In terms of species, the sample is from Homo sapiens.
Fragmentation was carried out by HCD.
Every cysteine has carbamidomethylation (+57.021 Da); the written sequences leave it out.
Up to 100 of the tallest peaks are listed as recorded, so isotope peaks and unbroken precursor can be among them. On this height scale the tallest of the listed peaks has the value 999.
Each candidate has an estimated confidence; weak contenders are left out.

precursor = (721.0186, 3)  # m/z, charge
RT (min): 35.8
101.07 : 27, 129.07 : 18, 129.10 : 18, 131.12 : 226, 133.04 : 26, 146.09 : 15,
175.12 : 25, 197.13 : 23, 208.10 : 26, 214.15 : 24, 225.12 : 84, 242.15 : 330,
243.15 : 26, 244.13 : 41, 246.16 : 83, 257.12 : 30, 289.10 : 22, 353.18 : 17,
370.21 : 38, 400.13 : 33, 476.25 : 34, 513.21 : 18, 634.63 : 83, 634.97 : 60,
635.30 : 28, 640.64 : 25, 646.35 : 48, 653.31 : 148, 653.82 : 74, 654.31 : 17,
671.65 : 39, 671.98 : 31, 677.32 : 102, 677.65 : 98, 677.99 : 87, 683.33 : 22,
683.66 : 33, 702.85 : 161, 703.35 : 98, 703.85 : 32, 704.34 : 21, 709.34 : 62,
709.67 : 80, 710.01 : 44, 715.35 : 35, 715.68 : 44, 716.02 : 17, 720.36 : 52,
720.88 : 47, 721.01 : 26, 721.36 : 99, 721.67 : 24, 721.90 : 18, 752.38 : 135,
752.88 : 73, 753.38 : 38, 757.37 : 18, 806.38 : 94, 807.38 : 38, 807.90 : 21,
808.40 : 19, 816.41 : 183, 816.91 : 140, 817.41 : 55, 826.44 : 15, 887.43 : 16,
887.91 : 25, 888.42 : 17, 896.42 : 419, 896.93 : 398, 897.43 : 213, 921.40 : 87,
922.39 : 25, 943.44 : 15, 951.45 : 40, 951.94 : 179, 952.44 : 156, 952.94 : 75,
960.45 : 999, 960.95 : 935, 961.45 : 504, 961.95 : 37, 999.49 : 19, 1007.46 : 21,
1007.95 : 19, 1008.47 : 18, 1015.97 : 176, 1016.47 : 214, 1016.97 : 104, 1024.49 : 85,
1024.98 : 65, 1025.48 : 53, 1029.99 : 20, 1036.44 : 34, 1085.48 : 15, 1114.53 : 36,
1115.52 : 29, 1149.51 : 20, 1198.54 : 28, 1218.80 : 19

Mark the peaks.
Q immonium (101.07), C(cam) immonium (133.04), y1 (175.12), a2 (214.15), b2-NH3 (225.12), b2 (242.15), b2 isotope (243.15), y2 (246.16), int. QQ (257.12), int. QC (289.10), b3-NH3 (353.18), b3 (370.21), y4 (476.25), b4-NH3 (513.21), y16+++ (640.64), y6 (646.35), y11++ (653.31), y11++ isotope (653.82), y11++ 2nd isotope (654.31), y17+++ (683.33), y17+++ isotope (683.66), y12++ (702.85), y12++ isotope (703.35), y12++ 2nd isotope (703.85), prec-NH3+++ (715.35), y13++ (752.38), y13++ isotope (752.88), y13++ 2nd isotope (753.38), y7 (806.38), y7 isotope (807.38), y14-NH3++ (807.90), y14-NH3++ isotope (808.40), y14++ (816.41), y14++ isotope (816.91), y14++ 2nd isotope (817.41), y15-H2O++ (887.43), y15-NH3++ (887.91), y15++ (896.42), y15++ isotope (896.93), y15++ 2nd isotope (897.43), y8 (921.40), y16-H2O++ (951.45), y16-NH3++ (951.94), y16-NH3++ isotope (952.44), y16-NH3++ 2nd isotope (952.94), y16++ (960.45), y16++ isotope (960.95), y16++ 2nd isotope (961.45), y16++ 3rd isotope (961.95), y17-NH3++ (1015.97), y17-NH3++ isotope (1016.47), y17-NH3++ 2nd isotope (1016.97), y17++ (1024.49), y17++ isotope (1024.98), y17++ 2nd isotope (1025.48), y9 (1036.44)

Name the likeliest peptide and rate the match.
1) LQQCQVVRLDDCGLTEAR, 0.99